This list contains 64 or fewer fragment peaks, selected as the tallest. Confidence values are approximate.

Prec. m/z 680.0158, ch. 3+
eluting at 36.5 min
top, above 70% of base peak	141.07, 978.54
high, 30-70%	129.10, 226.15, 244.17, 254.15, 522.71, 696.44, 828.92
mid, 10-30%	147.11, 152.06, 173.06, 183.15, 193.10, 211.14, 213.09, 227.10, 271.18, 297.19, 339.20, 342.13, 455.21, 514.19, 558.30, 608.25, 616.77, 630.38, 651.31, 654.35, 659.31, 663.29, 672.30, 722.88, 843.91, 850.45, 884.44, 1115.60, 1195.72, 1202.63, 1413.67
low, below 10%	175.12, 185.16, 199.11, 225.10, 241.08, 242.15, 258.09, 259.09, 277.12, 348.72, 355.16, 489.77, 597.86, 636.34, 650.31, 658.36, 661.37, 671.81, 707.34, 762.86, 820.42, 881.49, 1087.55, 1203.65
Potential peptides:
1. [Carbamyl]-PLQPDELSHPARPPSEPK	firm, 99%
Explained intensity: 59%
Bond coverage: 12 of 17
Source protein: PML-RARA-regulated adapter molecule 1 (PRAM1, Q96QH2)
Location: 167-184
Measured neutral mass: 2037.026 Da
Residues whose order the peaks leave open: P4-D5, A11-R12, P13-E16
Assignments:
147.11 → y(1)
244.17 → y(2)
654.35 → y(6)
881.49 → y(8)
978.54 → y(9)
489.77 → y(9)^2+
1115.60 → y(10)
558.30 → y(10)^2+
1202.63 → y(11)
658.36 → y(12)^2+
722.88 → y(13)^2+
828.92 → y(15)^2+
141.07 → b(1)
254.15 → b(2)
129.10 → y(1)-H2O
636.34 → y(6)-H2O
884.44 → y(16)-NH3^2+
226.15 → a(2)
199.11 → EP-CO internal
213.09 → PD internal
225.10 → SH internal
227.10 → EP internal
242.15 → LQ internal
339.20 → LQP internal
342.13 → PDE internal
455.21 → PDEL internal

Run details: This one is from Homo sapiens. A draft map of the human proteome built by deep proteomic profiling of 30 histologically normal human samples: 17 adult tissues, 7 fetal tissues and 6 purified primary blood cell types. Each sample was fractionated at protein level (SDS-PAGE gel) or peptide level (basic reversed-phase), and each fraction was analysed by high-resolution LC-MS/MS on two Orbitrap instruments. Experimental condition: clinical group: histologically normal; time: adult; material: monocytes; extract: basic reversed-phase peptide fractionation; method: basic reversed-phase fractionation, LTQ Orbitrap Elite; fraction: 18. Protease used: trypsin. For these spectra the fragmentation method was HCD.